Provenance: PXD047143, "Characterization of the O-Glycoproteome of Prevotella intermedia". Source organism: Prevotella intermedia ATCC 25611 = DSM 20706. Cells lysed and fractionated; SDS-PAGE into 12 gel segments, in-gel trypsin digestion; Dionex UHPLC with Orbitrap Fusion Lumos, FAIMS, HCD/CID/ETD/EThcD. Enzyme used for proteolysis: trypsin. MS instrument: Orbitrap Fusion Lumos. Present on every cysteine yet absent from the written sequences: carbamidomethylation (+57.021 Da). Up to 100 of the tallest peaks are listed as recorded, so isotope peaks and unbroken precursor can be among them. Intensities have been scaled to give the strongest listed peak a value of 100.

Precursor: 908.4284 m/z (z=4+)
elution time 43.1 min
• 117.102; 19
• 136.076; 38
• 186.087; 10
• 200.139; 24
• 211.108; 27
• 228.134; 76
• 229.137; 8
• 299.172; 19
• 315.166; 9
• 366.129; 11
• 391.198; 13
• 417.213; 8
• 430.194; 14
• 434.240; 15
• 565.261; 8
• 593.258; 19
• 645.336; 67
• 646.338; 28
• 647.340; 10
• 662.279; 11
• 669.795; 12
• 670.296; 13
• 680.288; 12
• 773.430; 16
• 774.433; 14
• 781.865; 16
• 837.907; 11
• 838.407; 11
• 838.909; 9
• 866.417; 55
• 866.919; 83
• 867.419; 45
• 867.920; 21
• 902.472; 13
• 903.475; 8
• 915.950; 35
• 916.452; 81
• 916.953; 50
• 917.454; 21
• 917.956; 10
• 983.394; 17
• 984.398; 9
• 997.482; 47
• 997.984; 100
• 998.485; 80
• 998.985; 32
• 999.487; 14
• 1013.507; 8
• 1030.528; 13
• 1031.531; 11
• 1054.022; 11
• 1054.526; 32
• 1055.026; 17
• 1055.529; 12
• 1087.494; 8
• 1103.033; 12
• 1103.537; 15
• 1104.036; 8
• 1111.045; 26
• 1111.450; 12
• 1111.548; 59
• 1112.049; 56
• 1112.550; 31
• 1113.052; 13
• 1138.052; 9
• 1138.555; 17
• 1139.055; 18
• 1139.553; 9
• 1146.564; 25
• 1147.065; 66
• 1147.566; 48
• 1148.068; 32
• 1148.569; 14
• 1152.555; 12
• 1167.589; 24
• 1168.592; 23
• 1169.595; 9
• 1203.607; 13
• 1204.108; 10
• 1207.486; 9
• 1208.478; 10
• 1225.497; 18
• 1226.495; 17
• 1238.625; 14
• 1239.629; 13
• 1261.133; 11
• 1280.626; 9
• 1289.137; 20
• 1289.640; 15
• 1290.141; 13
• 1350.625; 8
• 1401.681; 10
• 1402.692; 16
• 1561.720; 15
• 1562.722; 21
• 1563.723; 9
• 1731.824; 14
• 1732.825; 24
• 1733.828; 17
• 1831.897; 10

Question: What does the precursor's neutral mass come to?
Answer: Applying (m/z − 1.00728) × 4 yields 3629.684 Da.

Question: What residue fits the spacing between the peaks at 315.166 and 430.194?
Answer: The step is 115.028; aspartate (D) has residue mass 115.027 and matches it.

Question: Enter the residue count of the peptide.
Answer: Residue count: 32.

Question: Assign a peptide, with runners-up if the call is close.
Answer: {"VQSDYSSTDAGNLAN[+0.9840]LYVGLCYAHQEKPNWTK": "85%", "VQSDYSSTDAGNLANLYVGLCYAHQEKPNWTK at M+1": "5%"}

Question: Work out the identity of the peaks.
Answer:
997.984,y16++ isotope
866.919,y14++ isotope
998.485,y16++ 2nd isotope
228.134,b2
645.336,y5
1147.065,y19++
1111.548,y18++
1112.049,y18++ isotope
866.417,y14++
1147.566,y19++ isotope
997.482,y16++
867.419,y14++ 2nd isotope
136.076,Imm-Y
915.950,y15++
998.985,y16++ 3rd isotope
1148.068,y19++ 2nd isotope
1112.550,y18++ 2nd isotope
646.338,y5 isotope
211.108,b2-NH3
200.139,a2
1732.825,y14 isotope
1167.589,y9
1168.592,y9 isotope
1562.722,y12 isotope
867.920,y14++ 3rd isotope
1289.137,y22++
593.258,b5
299.172,int(NLA)
1139.055,y19-H2O++ 2nd isotope
1225.497,b12
1226.495,b12 isotope
1138.555,y19-H2O++ isotope
1733.828,y14 2nd isotope
983.394,b9
773.430,y6
1402.692,y11 isotope
1561.720,y12
434.240,y3
1289.640,y22++ isotope
1103.537,y18-NH3++ isotope
1731.824,y14
774.433,y6 isotope
1148.569,y19++ 3rd isotope
430.194,b4
1238.625,y10
1113.052,y18++ 3rd isotope
1203.607,y20++
1239.629,y10 isotope
1030.528,y8
902.472,y7
1290.141,y22++ 2nd isotope
1103.033,y18-NH3++
680.288,b6
1111.450,b11
1054.022,y17++
1031.531,y8 isotope
662.279,b6-H2O
838.407,y13++ isotope
366.129,int(SDY)
837.907,y13++
1208.478,b12-NH3
1401.681,y11
647.340,y5 2nd isotope
1204.108,y20++ isotope
1207.486,b12-H2O
838.909,y13++ 2nd isotope
315.166,b3
1563.723,y12 2nd isotope
984.398,b9 isotope
1169.595,y9 2nd isotope
1139.553,y19-H2O++ 3rd isotope
1280.626,y22-NH3++
1138.052,y19-H2O++
229.137,b2 isotope
903.475,y7 isotope
417.213,y3-NH3
565.261,a5
1104.036,y18-NH3++ 2nd isotope
1013.507,y8-NH3

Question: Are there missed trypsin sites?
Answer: The peptide contains none.